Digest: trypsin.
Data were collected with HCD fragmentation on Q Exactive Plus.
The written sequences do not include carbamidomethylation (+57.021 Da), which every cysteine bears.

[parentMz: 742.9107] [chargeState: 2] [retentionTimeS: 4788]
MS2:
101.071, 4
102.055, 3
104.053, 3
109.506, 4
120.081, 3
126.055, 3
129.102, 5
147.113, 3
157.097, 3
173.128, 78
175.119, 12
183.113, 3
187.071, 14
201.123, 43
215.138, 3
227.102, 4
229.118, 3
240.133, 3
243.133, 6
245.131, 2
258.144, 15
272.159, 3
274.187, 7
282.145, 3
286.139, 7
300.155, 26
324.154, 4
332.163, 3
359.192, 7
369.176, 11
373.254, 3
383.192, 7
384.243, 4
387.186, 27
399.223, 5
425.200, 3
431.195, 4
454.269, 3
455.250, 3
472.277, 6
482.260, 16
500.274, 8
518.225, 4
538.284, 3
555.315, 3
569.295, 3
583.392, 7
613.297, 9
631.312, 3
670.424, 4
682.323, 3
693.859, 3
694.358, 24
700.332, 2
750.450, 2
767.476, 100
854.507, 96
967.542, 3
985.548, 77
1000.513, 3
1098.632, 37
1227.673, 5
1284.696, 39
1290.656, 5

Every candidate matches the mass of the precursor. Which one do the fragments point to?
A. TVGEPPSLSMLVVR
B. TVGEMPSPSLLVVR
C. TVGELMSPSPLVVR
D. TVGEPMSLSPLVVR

Answer: C (TVGELMSPSPLVVR).

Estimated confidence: confident
Annotation: 102.055 immonium E, 104.053 immonium M, 129.102 internal VG-CO, 157.097 internal VG, 173.128 a2, 175.119 y1, 183.113 b2-H2O, 187.071 internal GE, 201.123 b2, 215.138 internal EL-CO, 240.133 b3-H2O, 243.133 internal EL, 245.131 internal LM, 258.144 b3, 274.187 y2, 282.145 internal PSP, 286.139 internal VGE, 300.155 internal GEL, 332.163 internal LMS, 359.192 a4, 369.176 b4-H2O, 373.254 y3, 384.243 y7++, 387.186 b4, 399.223 internal VGEL, 431.195 internal GELM, 472.277 a5, 482.260 b5-H2O, 500.274 b5, 583.392 y5, 613.297 b6-H2O, 631.312 b6, 670.424 y6, 700.332 b7-H2O, 750.450 y7-NH3, 767.476 y7, 854.507 y8, 967.542 y9-H2O, 985.548 y9, 1098.632 y10, 1227.673 y11, 1284.696 y12